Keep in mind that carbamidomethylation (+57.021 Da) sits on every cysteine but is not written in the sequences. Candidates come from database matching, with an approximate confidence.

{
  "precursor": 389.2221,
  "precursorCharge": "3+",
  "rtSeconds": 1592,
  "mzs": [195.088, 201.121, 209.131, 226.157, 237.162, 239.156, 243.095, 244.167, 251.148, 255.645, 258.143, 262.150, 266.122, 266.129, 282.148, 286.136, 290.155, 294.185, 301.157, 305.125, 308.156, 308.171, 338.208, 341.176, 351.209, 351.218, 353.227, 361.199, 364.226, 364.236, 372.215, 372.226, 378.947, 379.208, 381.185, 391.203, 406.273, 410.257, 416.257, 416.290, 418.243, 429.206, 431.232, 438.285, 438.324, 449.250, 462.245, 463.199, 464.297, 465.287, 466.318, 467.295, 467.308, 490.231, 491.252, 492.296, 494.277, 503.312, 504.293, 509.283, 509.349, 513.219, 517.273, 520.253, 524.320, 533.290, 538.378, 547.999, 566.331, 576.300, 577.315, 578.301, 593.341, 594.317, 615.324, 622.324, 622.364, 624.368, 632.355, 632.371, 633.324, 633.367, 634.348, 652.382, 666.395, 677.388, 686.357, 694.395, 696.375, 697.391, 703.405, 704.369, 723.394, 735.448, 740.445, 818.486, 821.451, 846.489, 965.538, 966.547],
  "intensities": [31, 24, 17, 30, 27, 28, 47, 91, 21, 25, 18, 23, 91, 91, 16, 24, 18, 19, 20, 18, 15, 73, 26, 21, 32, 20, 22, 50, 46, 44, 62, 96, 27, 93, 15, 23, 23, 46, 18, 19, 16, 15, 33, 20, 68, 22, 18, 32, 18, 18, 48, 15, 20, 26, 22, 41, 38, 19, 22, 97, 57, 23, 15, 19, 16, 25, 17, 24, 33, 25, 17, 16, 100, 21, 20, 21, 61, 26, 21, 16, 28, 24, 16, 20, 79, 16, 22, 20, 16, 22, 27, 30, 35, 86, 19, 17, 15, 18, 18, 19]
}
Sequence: TVETLLHGAPK (0.50) / TVETILHGAPK (0.50)
Mass alone cannot separate the I and L versions.
Explained peaks (top candidate): b2 at 201.121, y2 at 244.167, y4 at 372.226, y5 at 509.283, y6 at 622.364, y7 at 735.448, y8-H2O at 818.486, y9 at 965.538, y9 13C at 966.547

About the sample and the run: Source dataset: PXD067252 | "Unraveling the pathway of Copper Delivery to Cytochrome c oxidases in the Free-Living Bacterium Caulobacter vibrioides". The material is from Caulobacter vibrioides NA1000. Protein cleavage by trypsin. Spectrometer: timsTOF Pro.